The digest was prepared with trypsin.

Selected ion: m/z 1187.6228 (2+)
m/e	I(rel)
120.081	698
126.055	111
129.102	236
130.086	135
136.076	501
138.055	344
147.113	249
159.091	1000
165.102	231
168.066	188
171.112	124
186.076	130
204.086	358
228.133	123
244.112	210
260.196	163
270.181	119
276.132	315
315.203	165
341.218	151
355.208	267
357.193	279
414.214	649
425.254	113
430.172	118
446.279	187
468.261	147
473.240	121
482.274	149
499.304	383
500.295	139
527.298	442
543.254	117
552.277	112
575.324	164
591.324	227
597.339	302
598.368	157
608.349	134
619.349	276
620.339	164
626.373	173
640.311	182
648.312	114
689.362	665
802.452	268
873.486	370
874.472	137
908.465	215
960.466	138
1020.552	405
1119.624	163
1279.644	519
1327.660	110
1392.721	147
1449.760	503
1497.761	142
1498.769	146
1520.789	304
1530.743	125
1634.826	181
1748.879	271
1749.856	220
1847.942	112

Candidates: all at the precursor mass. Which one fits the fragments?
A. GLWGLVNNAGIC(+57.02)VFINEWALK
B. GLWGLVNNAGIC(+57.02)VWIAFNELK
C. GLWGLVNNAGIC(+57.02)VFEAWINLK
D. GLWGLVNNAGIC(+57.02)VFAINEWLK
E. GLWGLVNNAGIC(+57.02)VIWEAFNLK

It's D: GLWGLVNNAGIC(+57.02)VFAINEWLK. b and y ions that find a matching peak: 17 for A, 16 for B, 17 for C, 21 for D and 16 for E.

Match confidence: confident
Annotated peaks: 120.081 is F immonium; 129.102 is y1-H2O; 130.086 is y1-NH3; 147.113 is y1; 159.091 is W immonium; 171.112 is b2; 228.133 is internal-IN; 260.196 is y2; 270.181 is internal-GLV; 357.193 is b3; 414.214 is b4; 430.172 is internal-NEW; 446.279 is y3; 499.304 is a5; 527.298 is b5; 543.254 is internal-INEW; 575.324 is y4; 598.368 is a6; 608.349 is b6-H2O; 626.373 is b6; 689.362 is y5; 802.452 is y6; 873.486 is y7; 908.465 is b9-NH3; 1020.552 is y8; 1119.624 is y9; 1279.644 is y10; 1392.721 is y11; 1449.760 is y12; 1520.789 is y13; 1634.826 is y14; 1748.879 is y15; 1847.942 is y16